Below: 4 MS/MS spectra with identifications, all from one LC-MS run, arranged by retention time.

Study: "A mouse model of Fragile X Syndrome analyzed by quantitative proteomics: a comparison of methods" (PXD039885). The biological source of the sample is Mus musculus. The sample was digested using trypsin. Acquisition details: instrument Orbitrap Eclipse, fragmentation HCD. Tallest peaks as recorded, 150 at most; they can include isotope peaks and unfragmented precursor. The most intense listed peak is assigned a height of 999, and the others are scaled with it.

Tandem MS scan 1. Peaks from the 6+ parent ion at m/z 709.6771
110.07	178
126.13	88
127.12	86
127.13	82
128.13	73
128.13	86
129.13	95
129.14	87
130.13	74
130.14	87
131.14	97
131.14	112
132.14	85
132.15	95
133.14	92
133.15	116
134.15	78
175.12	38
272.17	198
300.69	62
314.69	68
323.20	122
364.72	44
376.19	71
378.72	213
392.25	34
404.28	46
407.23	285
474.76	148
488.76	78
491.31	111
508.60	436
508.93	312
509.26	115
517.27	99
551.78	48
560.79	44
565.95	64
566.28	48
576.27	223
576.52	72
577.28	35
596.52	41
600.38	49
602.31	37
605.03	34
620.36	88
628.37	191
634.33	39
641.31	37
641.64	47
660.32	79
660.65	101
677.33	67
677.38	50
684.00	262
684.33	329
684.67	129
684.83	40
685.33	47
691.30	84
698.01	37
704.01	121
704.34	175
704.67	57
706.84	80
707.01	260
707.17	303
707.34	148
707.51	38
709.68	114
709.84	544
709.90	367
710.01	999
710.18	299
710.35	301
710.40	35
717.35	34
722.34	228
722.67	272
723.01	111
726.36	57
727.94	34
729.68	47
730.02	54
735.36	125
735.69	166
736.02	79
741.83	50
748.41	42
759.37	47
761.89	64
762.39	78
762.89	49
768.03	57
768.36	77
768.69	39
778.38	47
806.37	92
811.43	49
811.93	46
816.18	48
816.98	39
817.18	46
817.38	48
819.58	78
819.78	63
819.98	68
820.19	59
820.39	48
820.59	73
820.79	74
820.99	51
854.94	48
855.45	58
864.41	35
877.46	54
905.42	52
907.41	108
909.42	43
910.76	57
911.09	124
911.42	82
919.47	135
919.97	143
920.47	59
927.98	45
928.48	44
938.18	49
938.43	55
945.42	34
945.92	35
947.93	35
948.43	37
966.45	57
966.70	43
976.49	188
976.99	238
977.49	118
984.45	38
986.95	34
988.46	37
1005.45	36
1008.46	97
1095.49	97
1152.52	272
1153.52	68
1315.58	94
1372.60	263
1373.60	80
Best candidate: (+304.21)-SLDGAEFSRPASVSENHDAGPEGDK(+304.21)REDDAESGGR
Confidence: very high, 99%
Lower-ranked matches: none close
Molecular formula: C162[13C]14H276N50[15N]4O68
Monoisotopic mass: 4252.0150 Da
Bond coverage: 21 of 34
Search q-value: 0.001
Source protein: Band 4.1-like protein 1 (Epb41l1, Q9Z2H5)
Protein's organism: Mus musculus
Neutral mass: 4252.019 Da
Peaks accounted for: 110.07 (H immonium), 126.13 (tag reporter), 127.12 (tag reporter), 127.13 (tag reporter), 128.13 (tag reporter), 128.13 (tag reporter), 129.13 (tag reporter), 129.14 (tag reporter), 130.13 (tag reporter), 130.14 (tag reporter), 131.14 (tag reporter), 131.14 (tag reporter), 132.14 (tag reporter), 132.15 (tag reporter), 133.14 (tag reporter), 133.15 (tag reporter), 134.15 (tag reporter), 175.12 (y(1)), 376.19 (y(4)), 392.25 (b(1)), 508.60 (y(11)^3), 508.93 (y(11)^3 M+1), 509.26 (y(11)^3 M+2), 565.95 (y(13)^3), 566.28 (y(13)^3 M+1), 576.27 (y(6)), 577.28 (y(6) M+1), 620.36 (b(3)), 634.33 (b(9)^2), 641.31 (y(15)^3), 641.64 (y(15)^3 M+1), 660.32 (y(16)^3), 660.65 (y(16)^3 M+1), 677.38 (b(4)), 684.00 (y(17)^3), 684.33 (y(17)^3 M+1), 684.67 (y(17)^3 M+2), 691.30 (y(7)), 706.84 (p-NH3^6), 707.01 (p-NH3^6 M+1), 707.17 (p-NH3^6 M+2), 707.34 (p-NH3^6 M+3), 709.68 (p^6), 709.84 (p^6 M+1), 710.01 (p^6 M+2), 710.18 (p^6 M+3), 722.34 (y(18)^3), 722.67 (y(18)^3 M+1), 723.01 (y(18)^3 M+2), 735.36 (b(18)^3), 735.69 (b(18)^3 M+1), 736.02 (b(18)^3 M+2), 748.41 (b(5)), 761.89 (b(12)^2), 762.39 (y(11)^2), 762.89 (y(11)^2 M+1), 768.03 (y(19)^3), 768.36 (y(19)^3 M+1), 768.69 (y(19)^3 M+2), 811.43 (b(13)^2), 811.93 (b(13)^2 M+1), 854.94 (b(14)^2), 855.45 (b(14)^2 M+1), 877.46 (b(6)), 910.76 (b(24)^3), 911.09 (y(23)^3), 911.42 (y(23)^3 M+1), 919.47 (b(15)^2), 919.97 (b(15)^2 M+1), 920.47 (b(15)^2 M+2), 976.49 (b(16)^2), 976.99 (b(16)^2 M+1), 977.49 (b(16)^2 M+2)
Looks chimeric with: (+304.21)-VSHQGYGSTTEFEEPR/3 at m/z 710.01, with 272.17 (y(2)), 491.31 (b(2)), 628.37 (b(3)), 677.33 (y(5)), 806.37 (y(6)), 907.41 (y(7)), 1008.46 (y(8)), 1095.49 (y(9)), 1152.52 (y(10)), 1315.58 (y(11)), 1372.60 (y(12))

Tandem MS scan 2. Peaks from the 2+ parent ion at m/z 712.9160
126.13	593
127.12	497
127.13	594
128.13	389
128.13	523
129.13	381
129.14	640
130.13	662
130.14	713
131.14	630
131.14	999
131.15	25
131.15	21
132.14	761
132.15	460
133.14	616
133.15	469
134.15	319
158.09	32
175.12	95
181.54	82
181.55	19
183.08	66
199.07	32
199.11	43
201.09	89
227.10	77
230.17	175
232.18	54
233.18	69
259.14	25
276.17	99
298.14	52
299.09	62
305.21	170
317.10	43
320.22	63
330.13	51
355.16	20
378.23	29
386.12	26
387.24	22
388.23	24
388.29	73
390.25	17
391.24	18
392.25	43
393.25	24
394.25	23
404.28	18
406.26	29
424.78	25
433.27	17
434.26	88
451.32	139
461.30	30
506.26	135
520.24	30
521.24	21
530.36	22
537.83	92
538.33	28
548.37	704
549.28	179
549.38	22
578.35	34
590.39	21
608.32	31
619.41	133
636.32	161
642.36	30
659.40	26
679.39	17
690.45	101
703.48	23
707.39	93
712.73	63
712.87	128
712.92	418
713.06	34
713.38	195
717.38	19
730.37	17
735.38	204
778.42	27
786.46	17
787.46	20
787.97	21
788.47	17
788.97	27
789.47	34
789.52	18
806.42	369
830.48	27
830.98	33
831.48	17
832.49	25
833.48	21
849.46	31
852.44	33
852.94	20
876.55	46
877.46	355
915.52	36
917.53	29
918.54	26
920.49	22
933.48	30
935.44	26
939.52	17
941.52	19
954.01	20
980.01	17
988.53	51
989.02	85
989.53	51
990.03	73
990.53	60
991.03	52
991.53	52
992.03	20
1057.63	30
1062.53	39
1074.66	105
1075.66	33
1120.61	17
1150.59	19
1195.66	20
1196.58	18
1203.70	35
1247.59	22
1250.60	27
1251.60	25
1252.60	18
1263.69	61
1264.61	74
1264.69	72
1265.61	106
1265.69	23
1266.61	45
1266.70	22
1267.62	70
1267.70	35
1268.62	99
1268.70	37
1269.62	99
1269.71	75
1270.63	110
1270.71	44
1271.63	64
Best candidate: (+304.21)-EDSVAAPK(+304.21)
Confidence: very high, 99%
Lower-ranked matches: none close
Molecular formula: C50[13C]14H107N11[15N]4O20
Monoisotopic mass: 1423.8168 Da
Bond coverage: 7 of 7
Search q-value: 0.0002
Source protein: Rho GTPase-activating protein 23 (Arhgap23, Q69ZH9)
Protein's organism: Mus musculus
Neutral mass: 1423.817 Da
Peaks accounted for: 126.13 (tag reporter), 127.12 (tag reporter), 127.13 (tag reporter), 128.13 (tag reporter), 128.13 (tag reporter), 129.13 (tag reporter), 129.14 (tag reporter), 130.13 (tag reporter), 130.14 (tag reporter), 131.14 (tag reporter), 131.14 (tag reporter), 131.15 (tag reporter), 131.15 (tag reporter), 132.14 (tag reporter), 132.15 (tag reporter), 133.14 (tag reporter), 133.15 (tag reporter), 134.15 (tag reporter), 305.21 (intact tag), 406.26 (a(1)), 434.26 (b(1)), 451.32 (y(1)), 530.36 (y(2)-H2O), 548.37 (y(2)), 549.28 (b(2)), 549.38 (y(2) M+1), 608.32 (a(3)), 619.41 (y(3)), 636.32 (b(3)), 690.45 (y(4)), 707.39 (a(4)), 712.92 (p^2), 717.38 (b(4)-H2O), 735.38 (b(4)), 778.42 (a(5)), 789.52 (y(5)), 806.42 (b(5)), 849.46 (a(6)), 876.55 (y(6)), 877.46 (b(6))

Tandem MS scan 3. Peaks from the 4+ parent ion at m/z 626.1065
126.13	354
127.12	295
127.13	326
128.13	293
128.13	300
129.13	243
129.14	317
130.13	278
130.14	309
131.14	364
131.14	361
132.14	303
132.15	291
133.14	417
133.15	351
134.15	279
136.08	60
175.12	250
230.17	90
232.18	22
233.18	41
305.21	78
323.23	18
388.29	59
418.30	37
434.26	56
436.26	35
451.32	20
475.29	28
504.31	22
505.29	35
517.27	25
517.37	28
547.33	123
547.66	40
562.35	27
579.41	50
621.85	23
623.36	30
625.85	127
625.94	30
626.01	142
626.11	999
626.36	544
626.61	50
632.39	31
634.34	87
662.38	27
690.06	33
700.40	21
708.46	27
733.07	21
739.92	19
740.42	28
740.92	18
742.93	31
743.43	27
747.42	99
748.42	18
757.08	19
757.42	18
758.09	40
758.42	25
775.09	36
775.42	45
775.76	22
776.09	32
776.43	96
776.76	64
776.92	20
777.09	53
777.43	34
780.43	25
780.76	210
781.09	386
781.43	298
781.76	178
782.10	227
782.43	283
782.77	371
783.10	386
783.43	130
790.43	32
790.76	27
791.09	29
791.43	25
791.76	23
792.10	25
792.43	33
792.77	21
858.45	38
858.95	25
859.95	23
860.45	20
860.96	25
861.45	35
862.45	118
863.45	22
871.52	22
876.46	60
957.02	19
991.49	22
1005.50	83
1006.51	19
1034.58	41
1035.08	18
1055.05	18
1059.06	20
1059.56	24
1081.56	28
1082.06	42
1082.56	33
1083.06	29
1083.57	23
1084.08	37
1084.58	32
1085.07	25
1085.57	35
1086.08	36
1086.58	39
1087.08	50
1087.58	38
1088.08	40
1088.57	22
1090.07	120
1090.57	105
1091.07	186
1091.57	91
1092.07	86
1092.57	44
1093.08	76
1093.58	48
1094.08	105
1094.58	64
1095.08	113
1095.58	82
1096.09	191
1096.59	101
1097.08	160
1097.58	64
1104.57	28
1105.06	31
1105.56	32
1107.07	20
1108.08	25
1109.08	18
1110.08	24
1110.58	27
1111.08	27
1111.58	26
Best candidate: (+304.21)-EAELDEK(+304.21)EK(+304.21)NLDR
Confidence: very high, 99%
Lower-ranked matches: none close
Molecular formula: C89[13C]21H184N22[15N]6O36
Monoisotopic mass: 2500.3955 Da
Bond coverage: 10 of 12
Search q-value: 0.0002
Source protein: Isoform 7 of Ankyrin-2 (Ank2, Q8C8R3-7)
Protein's organism: Mus musculus
Neutral mass: 2500.397 Da
Peaks accounted for: 126.13 (tag reporter), 127.12 (tag reporter), 127.13 (tag reporter), 128.13 (tag reporter), 128.13 (tag reporter), 129.13 (tag reporter), 129.14 (tag reporter), 130.13 (tag reporter), 130.14 (tag reporter), 131.14 (tag reporter), 131.14 (tag reporter), 132.14 (tag reporter), 132.15 (tag reporter), 133.14 (tag reporter), 133.15 (tag reporter), 134.15 (tag reporter), 175.12 (y(1)), 305.21 (intact tag), 434.26 (b(1)), 475.29 (y(5)^2), 504.31 (y(7)^3), 505.29 (b(2)), 517.27 (y(4)), 547.33 (y(8)^3), 547.66 (y(8)^3 M+1), 621.85 (p-NH3^4), 623.36 (y(10)^3), 626.11 (p^4), 626.36 (p^4 M+1), 626.61 (p^4 M+2), 634.34 (b(3)), 662.38 (b(9)^3), 690.06 (y(12)^3), 700.40 (b(10)^3), 747.42 (b(4)), 748.42 (b(4) M+1), 776.43 (b(12)^3), 776.76 (b(12)^3 M+1), 776.92 (b(8)^2), 777.09 (b(12)^3 M+2), 777.43 (b(12)^3 M+3), 862.45 (b(5)), 863.45 (b(5) M+1), 991.49 (b(6)), 1034.58 (y(12)^2), 1035.08 (y(12)^2 M+1)

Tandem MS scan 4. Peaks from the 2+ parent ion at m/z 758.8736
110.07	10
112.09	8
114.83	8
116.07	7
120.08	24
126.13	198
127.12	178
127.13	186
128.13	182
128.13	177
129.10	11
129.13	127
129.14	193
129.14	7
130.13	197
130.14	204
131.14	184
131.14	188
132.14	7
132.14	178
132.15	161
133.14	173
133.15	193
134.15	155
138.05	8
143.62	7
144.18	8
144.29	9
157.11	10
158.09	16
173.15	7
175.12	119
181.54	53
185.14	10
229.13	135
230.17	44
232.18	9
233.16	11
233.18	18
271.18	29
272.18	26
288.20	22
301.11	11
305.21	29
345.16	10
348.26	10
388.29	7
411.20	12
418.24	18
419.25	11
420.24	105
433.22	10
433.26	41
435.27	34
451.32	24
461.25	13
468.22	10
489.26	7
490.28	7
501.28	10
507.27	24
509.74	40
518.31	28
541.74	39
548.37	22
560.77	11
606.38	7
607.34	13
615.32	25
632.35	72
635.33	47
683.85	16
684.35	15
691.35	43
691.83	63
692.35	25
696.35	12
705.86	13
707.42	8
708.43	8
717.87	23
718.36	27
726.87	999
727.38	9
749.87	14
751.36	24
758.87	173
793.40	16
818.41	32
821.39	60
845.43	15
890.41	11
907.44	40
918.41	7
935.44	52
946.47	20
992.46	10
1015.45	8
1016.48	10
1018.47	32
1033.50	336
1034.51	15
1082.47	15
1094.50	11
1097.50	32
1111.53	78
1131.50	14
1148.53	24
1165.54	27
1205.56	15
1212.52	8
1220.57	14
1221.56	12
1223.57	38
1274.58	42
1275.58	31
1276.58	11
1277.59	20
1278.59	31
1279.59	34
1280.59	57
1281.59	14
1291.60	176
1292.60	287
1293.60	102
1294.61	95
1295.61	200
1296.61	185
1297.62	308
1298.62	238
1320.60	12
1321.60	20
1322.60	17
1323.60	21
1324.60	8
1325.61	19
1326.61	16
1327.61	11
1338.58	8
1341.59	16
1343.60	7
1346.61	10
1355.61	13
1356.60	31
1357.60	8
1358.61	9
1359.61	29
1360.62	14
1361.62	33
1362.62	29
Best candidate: (+304.21)-DSQGENM(+15.99)FLR
Confidence: high, 90%
Lower-ranked matches: none close
Molecular formula: C57[13C]7H102N16[15N]2O22S
Monoisotopic mass: 1515.7312 Da
Bond coverage: 8 of 9
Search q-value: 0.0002
Source protein: Nuclear pore complex protein Nup93 (Nup93, Q8BJ71)
Protein's organism: Mus musculus
Neutral mass: 1515.733 Da
Peaks accounted for: 112.09 (R-NH3 immonium), 120.08 (F immonium), 126.13 (tag reporter), 127.12 (tag reporter), 127.13 (tag reporter), 128.13 (tag reporter), 128.13 (tag reporter), 129.13 (tag reporter), 129.14 (tag reporter), 129.14 (tag reporter), 130.13 (tag reporter), 130.14 (tag reporter), 131.14 (tag reporter), 131.14 (tag reporter), 132.14 (tag reporter), 132.14 (tag reporter), 132.15 (tag reporter), 133.14 (tag reporter), 133.15 (tag reporter), 134.15 (tag reporter), 157.11 (y(1)-H2O), 158.09 (y(1)-NH3), 175.12 (y(1)), 271.18 (y(2)-NH3), 288.20 (y(2)), 305.21 (intact tag), 418.24 (y(3)-NH3), 419.25 (y(3)-NH3 M+1), 420.24 (b(1)), 435.27 (y(3)), 489.26 (b(2)-H2O), 507.27 (b(2)), 518.31 (y(4)-CH4SO), 607.34 (a(3)), 632.35 (y(5)-CH4SO), 635.33 (b(3)), 696.35 (y(5)), 726.87 (p-CH4SO^2), 727.38 (p-CH4SO^2 M+1), 749.87 (p-H2O^2), 758.87 (p^2), 793.40 (a(5)), 818.41 (y(7)-CH4SO), 821.39 (b(5)), 907.44 (a(6)), 918.41 (b(6)-NH3), 935.44 (b(6)), 946.47 (y(8)-CH4SO), 992.46 (y(8)-H2O), 1018.47 (b(7)-CH4SO), 1033.50 (y(9)-CH4SO), 1034.51 (y(9)-CH4SO M+1), 1082.47 (b(7)), 1097.50 (y(9)), 1165.54 (b(8)-CH4SO), 1212.52 (b(8)-NH3)